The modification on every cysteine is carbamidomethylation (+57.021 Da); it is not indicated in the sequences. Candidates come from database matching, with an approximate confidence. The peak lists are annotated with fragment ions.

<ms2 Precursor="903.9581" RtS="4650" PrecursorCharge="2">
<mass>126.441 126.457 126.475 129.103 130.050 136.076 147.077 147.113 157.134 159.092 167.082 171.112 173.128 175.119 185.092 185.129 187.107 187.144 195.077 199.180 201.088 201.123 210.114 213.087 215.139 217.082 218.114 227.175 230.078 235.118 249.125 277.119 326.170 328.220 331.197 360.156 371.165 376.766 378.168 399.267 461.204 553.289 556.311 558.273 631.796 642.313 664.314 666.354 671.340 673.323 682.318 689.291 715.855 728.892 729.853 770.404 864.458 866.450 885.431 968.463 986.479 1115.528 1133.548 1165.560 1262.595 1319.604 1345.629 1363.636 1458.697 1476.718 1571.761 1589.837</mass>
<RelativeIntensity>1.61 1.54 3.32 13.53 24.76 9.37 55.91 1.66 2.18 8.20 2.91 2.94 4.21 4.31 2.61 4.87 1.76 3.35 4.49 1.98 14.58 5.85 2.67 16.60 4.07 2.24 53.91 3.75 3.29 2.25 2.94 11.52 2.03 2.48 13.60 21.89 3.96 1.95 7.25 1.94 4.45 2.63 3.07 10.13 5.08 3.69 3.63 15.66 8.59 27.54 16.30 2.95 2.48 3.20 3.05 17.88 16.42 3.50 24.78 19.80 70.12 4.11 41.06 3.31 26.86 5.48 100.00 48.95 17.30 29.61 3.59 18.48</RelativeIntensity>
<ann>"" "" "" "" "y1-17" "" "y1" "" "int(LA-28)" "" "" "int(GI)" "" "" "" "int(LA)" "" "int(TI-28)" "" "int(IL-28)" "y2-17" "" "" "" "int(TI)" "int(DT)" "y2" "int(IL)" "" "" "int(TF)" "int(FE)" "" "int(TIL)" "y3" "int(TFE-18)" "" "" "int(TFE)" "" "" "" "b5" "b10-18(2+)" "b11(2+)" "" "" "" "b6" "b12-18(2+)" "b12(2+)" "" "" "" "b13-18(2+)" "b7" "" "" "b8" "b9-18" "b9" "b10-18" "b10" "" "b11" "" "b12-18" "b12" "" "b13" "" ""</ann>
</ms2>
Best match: KGIQEDVDTFETILAQ
Est. probability: 0.99
Theoretical neutral mass: 1805.9047 Da
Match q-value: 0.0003
Protein match: Senescence domain-containing protein (SMACR_00747, A0A8S8ZV82)
Position in protein: 117-132
Protein's organism: Sordaria macrospora
Precursor neutral mass: 1805.902 Da

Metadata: The sample derives from Sordaria macrospora. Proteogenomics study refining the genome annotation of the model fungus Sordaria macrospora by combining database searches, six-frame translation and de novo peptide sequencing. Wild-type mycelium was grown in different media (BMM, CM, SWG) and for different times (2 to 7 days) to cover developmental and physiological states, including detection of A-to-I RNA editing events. The proteins were cleaved with trypsin.